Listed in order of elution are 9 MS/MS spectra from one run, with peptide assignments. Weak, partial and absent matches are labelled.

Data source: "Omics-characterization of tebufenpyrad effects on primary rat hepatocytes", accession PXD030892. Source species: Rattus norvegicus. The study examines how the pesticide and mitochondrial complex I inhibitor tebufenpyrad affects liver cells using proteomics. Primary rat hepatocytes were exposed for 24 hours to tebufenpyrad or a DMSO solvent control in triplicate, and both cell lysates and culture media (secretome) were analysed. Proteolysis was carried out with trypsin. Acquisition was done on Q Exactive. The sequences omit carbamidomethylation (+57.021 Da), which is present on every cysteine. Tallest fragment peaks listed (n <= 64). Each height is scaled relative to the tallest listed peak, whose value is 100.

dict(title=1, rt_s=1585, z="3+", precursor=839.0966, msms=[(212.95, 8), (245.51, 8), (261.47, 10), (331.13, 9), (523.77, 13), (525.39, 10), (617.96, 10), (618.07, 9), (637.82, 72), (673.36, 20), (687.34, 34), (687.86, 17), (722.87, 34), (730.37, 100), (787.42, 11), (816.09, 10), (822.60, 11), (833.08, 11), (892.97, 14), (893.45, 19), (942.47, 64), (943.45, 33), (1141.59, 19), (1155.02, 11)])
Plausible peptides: no confident match
Observed mass: 2514.268 Da

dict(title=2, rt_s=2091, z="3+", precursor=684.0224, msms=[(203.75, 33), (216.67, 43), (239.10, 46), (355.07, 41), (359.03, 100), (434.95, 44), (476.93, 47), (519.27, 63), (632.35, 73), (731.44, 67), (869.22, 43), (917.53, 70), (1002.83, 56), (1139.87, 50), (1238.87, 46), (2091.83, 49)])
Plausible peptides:
#1 SKEFKDGAGDPSVVLTVDGK via the M+1 peak (0.60)
Observed mass: 2049.045 Da (M+1 peak)
Fragment ions:
519.27	y5
632.35	y6 +L
917.53	y9 +SVV

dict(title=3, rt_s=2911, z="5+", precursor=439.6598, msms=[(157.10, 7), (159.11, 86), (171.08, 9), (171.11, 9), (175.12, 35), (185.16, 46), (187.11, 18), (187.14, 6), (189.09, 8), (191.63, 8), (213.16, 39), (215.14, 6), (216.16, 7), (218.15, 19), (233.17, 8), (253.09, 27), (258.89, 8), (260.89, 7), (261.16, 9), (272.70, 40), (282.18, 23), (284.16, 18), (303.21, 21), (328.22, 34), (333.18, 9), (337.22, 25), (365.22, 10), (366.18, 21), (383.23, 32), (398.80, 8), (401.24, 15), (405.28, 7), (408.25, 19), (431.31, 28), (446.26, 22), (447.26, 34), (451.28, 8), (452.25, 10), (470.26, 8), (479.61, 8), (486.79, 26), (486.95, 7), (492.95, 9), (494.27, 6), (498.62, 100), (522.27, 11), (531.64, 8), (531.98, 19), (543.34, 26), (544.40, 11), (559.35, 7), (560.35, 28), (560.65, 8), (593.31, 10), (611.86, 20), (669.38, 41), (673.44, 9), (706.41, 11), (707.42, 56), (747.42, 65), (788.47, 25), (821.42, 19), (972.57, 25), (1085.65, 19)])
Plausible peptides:
#1 VISTLSVGVDHLALDEIKKR via the M+1 peak (0.99)
PTMs: none | Share of listed intensity explained: 73% | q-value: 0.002 | Observed mass: 2193.263 Da (M+1 peak) | Stretches of unproven order: V1-I2, S3-T4
Fragment ions:
175.12	y1 +R
303.21	y2 +K
431.31	y3 +K
216.16	y3++
544.40	y4 +I
272.70	y4++
673.44	y5 +E
337.22	y5++
788.47	y6 +D
451.28	y7++ +L
972.57	y8 +A
486.79	y8++
1085.65	y9 +L
543.34	y9++
611.86	y10++ +H
408.25	y10+++
669.38	y11++ +D
479.61	y12+++ +V
747.42	y13++ +G
498.62	y13+++
531.64	y14+++ +V
560.65	y15+++ +S
213.16	b2 +VI
401.24	b4 +ST
328.22	y5-H2O++
282.18	b3-H2O
383.23	b4-H2O
185.16	a2
157.10	internal VG
159.11	internal SV-CO
171.08	internal ST-H2O
187.11	internal SV
187.14	internal TL-CO
189.09	internal ST
215.14	internal TL
253.09	internal DH
366.18	internal DHL
531.98	y14+++ isotope

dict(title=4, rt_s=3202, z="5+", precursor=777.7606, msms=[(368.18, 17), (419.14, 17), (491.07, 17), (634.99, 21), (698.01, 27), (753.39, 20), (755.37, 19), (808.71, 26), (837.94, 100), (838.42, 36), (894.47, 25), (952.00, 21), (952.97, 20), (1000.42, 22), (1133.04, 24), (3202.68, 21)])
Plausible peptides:
#1 EVVKEVVTSDDGSDCGDGMDLGLTHSFSGRLDELSR via the M+2 peak (0.60)
Observed mass: 3883.767 Da (M+2 peak)
Fragment ions:
837.94	y15++
894.47	y16++ +L
952.00	y17++ +D
634.99	y17+++
1000.42	y28+++
419.14	internal TSDD

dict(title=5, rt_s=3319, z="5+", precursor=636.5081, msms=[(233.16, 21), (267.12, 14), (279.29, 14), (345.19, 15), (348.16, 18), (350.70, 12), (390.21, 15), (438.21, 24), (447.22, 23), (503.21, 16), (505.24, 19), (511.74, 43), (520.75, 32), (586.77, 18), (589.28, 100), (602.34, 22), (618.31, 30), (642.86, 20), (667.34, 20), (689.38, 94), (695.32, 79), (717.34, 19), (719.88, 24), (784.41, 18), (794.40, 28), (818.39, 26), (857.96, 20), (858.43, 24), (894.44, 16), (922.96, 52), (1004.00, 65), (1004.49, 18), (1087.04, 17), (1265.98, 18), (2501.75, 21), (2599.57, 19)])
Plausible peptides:
#1 SHRDAGAPTFMYEFEYRPSFVSAMRPK via the M+1 peak (0.90)
PTMs: none | Share of listed intensity explained: 46% | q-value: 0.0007 | Observed mass: 3177.504 Da (M+1 peak) | Stretches of unproven order: S1-A7, P8-T9, Y12-E13, Y16-V21, A23-K27
Fragment ions:
602.34	y5
689.38	y6 +S
345.19	y6++
719.88	y12++
784.41	y13++ +E
857.96	y14++ +F
1004.00	y16++ +YE
695.32	b7
348.16	b7++
447.22	b9++ +PT
520.75	b10++ +F
438.21	b9-H2O++
511.74	b10-H2O++

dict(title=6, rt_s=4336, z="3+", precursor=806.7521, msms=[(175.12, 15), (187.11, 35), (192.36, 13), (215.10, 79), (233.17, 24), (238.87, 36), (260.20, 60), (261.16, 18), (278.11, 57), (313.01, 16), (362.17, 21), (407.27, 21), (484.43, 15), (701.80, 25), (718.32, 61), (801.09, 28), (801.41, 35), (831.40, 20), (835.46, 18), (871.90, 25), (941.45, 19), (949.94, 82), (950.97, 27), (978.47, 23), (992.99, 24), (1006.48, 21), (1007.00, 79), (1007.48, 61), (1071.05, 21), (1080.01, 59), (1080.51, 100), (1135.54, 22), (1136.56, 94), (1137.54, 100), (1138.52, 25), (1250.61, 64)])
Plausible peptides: unassigned
Observed mass: 2417.234 Da

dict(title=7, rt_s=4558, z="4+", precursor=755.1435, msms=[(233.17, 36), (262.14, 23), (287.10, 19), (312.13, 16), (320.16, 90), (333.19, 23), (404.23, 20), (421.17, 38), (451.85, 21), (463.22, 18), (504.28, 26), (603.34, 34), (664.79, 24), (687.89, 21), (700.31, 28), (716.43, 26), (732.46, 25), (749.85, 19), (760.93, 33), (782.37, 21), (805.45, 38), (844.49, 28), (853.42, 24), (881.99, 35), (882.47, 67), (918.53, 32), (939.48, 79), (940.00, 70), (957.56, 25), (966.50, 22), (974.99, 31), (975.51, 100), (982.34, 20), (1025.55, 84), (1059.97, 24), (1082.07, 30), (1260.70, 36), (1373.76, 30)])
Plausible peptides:
#1 TAFISDFAITADGNAFIGDIKDKVTAWK via the M+2 peak (0.65)
#2 TAFISDFAITADGN[+0.9840]AFIGDIKDKVTAWK via the M+1 peak (0.25)
Observed mass: 3016.545 Da (M+2 peak)
Fragment ions under the best match:
333.19	y2 +WK
404.23	y3 +A
1260.70	y11
1373.76	y12 +I
760.93	y13++ +F
881.99	y16++ +GNA
939.48	y17++ +D
974.99	y18++ +A
1025.55	y19++ +T
1082.07	y20++ +I
320.16	b3 +TAF
782.37	b7
853.42	b8 +A
966.50	b9 +I
957.56	y8-H2O
287.10	internal DGN
421.17	internal SDFA

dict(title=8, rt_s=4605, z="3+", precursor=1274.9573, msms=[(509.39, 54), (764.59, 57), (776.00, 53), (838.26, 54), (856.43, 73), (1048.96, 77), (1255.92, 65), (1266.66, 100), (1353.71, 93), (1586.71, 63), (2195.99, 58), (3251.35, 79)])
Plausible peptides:
#1 FATNFYQHLADSKNDNDNIFLSPLSISTAFAMTK via the M+1 peak (0.40)
#2 FATNFYQHLADSKNDNDN[+0.9840]IFLSPLSISTAFAMTK (0.05)
Observed mass: 3821.850 Da (M+1 peak)
Fragment ions under the best match:
856.43	y8
1266.66	y12
1353.71	y13 +S

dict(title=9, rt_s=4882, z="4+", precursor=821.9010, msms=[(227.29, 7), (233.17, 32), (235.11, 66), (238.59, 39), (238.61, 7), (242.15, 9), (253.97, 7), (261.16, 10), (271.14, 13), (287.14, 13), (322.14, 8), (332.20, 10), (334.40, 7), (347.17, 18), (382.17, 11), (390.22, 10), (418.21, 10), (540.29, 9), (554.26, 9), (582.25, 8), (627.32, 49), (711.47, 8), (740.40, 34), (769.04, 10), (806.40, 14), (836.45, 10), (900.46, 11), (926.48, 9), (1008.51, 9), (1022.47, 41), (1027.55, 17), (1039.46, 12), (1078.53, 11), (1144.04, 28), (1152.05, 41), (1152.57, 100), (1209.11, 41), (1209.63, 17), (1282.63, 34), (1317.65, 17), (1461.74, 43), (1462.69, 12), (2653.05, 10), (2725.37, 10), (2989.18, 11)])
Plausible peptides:
#1 SFSQAQAFIFIDESHITDAFTWLSHQQK via the M+2 peak (0.70)
#2 SFSQAQ[+0.9840]AFIFIDESHITDAFTWLSHQQK via the M+1 peak (0.10)
#3 SFSQ[+0.9840]AQAFIFIDESHITDAFTWLSHQQK via the M+1 peak (0.10)
Observed mass: 3283.575 Da (M+2 peak)
Fragment ions under the best match:
540.29	y4
627.32	y5 +S
740.40	y6 +L
926.48	y7 +W
1027.55	y8 +T
1461.74	y12
1078.53	y18++
1152.05	y19++ +F
1317.65	y22++ +AFI
235.11	b2 +SF
322.14	b3 +S
271.14	internal AQA
287.14	internal SQA
332.20	internal AFI
347.17	internal QAF
418.21	internal AQAF